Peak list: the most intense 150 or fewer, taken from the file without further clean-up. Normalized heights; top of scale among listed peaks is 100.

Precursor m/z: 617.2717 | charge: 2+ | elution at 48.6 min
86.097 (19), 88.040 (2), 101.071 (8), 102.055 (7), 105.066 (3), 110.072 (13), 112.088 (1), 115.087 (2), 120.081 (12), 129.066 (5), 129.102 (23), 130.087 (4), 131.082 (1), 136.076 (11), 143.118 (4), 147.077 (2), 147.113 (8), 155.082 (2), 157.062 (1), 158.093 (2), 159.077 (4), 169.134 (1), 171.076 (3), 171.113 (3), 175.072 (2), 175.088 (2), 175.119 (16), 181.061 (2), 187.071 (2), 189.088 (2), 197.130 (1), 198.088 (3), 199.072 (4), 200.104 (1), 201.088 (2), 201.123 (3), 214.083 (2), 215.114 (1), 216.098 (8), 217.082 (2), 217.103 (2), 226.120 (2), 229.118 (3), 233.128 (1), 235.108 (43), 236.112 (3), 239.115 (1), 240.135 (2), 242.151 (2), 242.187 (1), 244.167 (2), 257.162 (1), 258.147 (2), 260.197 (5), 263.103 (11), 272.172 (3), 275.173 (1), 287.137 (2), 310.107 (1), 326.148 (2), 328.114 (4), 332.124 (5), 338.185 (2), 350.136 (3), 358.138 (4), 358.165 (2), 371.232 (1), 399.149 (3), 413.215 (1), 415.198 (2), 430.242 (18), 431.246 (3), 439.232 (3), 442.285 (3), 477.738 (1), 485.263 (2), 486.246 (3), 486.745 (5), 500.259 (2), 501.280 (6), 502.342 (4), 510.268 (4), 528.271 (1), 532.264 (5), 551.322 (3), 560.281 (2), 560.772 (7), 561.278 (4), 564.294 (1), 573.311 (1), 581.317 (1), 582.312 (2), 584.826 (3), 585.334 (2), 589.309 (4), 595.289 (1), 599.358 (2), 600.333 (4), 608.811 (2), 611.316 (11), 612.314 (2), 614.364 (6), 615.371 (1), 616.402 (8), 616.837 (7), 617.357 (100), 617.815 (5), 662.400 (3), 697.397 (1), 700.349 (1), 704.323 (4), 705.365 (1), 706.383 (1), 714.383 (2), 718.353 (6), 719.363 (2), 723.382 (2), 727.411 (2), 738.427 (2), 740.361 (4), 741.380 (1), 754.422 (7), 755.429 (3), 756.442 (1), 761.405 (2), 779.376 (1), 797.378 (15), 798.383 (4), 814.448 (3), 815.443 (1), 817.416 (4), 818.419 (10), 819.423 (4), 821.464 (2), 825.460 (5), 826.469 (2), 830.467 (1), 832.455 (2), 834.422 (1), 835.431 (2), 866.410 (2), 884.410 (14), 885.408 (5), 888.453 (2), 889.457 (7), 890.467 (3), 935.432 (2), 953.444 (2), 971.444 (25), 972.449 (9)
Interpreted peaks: 175.12 (y1 +R), 338.19 (y2 +Y), 439.23 (y3 +T), 510.27 (y4 +A), 611.32 (y5 +T), 740.36 (y6 +E), 797.38 (y7 +G), 884.41 (y8 +S), 971.44 (y9 +S), 263.10 (b2 +DF), 350.14 (b3 +S), 158.09 (y1-NH3), 779.38 (y7-H2O), 866.41 (y8-H2O), 953.44 (y9-H2O), 332.12 (b3-H2O), 88.04 (a1), 235.11 (a2), 102.06 (E immonium), 112.09 (R-NH3 immonium), 120.08 (F immonium), 136.08 (Y immonium), 236.11 (a2 M+1), 612.31 (y5 M+1), 798.38 (y7 M+1), 885.41 (y8 M+1), 972.45 (y9 M+1)
Proposed peptide: DFSSGETATYR [99%]
Chemical formula: C52H76N14O21
Calculated mass: 1232.5309 Da
Share of listed intensity explained: 30%
Cleavages seen: 9 of 10
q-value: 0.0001
Source protein: Tyrosine-protein phosphatase non-receptor type 13 (PTPN13, Q12923)
Protein's organism: Homo sapiens
Neutral mass: 1232.529 Da
Order not fixed by the main ion series: D1-F2

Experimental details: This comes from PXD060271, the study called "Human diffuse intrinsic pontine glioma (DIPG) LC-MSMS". The sample analysed here came from Homo sapiens. Protease for the digest: trypsin. Tandem mass spectra were obtained on Q Exactive HF by means of HCD fragmentation.